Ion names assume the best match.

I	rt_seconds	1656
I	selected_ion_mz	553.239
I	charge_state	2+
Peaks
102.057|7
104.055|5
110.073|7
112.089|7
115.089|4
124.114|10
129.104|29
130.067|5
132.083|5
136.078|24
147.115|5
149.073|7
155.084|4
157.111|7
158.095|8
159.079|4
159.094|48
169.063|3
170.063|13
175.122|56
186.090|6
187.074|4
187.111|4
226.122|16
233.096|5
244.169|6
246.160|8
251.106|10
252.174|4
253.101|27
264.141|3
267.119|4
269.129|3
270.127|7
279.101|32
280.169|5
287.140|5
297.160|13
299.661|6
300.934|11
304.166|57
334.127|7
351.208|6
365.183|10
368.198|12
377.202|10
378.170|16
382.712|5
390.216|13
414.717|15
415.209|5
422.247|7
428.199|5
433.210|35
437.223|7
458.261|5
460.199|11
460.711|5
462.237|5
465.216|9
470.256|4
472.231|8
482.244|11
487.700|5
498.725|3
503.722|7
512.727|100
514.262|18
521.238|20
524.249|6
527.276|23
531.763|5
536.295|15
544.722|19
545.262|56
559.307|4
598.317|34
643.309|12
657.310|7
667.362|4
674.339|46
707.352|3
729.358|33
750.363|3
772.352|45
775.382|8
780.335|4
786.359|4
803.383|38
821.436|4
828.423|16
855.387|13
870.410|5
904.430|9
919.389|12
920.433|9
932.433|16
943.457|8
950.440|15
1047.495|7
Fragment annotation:
102.06,imm. E
104.06,imm. M
110.07,imm. H
112.09,imm. R-NH3
157.11,y1-H2O
158.10,y1-NH3
159.09,imm. W
175.12,y1
246.16,y2
270.13,b2-CH4SO
334.13,b2
377.20,y3
378.17,y6-NH3(2+)
428.20,y7-CH4SO(2+)
460.20,y7(2+)
514.26,y4
521.24,precursor-CH4SO(2+)
544.72,precursor-NH3(2+)
643.31,y5
772.35,y6
855.39,y7-CH4SO
919.39,y7
Sequence: WM(+15.99)EEHMAR, 99%
Calculated mass: 1104.4481 Da
Measured neutral mass: 1104.463 Da
Likely also present: RGLMTDEER [z=2] - y2 304.17, y3 433.21, b4 458.26, b5 559.31, b6 674.34, y6 780.34, b7 803.38, b8 932.43, y8 950.44

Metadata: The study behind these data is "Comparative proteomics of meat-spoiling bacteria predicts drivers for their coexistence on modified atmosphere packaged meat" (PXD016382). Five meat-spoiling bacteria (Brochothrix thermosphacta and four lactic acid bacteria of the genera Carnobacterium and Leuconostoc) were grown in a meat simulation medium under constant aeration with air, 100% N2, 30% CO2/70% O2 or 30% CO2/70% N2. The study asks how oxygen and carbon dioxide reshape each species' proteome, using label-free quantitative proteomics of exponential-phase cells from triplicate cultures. The sample: material: bacterial cells; medium: meat simulation medium; time: exponential growth phase. Enzyme: trypsin. Acquisition details: instrument Q Exactive HF-X, fragmentation HCD.